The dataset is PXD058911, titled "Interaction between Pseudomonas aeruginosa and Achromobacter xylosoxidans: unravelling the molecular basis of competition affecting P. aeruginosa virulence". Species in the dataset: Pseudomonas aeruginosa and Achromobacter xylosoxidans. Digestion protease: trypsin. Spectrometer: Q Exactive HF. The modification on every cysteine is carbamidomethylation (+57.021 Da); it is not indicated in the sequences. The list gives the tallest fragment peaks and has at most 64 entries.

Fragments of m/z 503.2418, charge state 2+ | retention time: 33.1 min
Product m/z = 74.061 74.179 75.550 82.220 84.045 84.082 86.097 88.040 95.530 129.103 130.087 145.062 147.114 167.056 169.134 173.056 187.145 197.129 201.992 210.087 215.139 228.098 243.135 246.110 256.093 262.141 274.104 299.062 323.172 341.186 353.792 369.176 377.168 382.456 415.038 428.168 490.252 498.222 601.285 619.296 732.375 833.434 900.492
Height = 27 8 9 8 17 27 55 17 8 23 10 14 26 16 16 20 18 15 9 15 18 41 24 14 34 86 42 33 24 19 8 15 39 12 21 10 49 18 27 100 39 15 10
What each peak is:
ion	m/z
imm T	74.06
imm E-H2O	84.05
imm K-NH3	84.08
imm L/I	86.10
a1	88.04
y1-H2O	129.10
y1-NH3	130.09
a2	145.06
y1	147.11
b2	173.06
TL-CO internal	187.15
TL-H2O internal	197.13
TL internal	215.14
LE internal	243.14
a3	246.11
b3-H2O	256.09
y2	262.14
b3	274.10
b4-H2O	369.18
y3	377.17
y4	490.25
b5-H2O	498.22
y5-H2O	601.29
y5	619.30
y6	732.38
y7	833.43
Putative peptide: DGTLEIDDK
Est. probability: 0.99
Mods: none; Cleavages seen: 7 of 8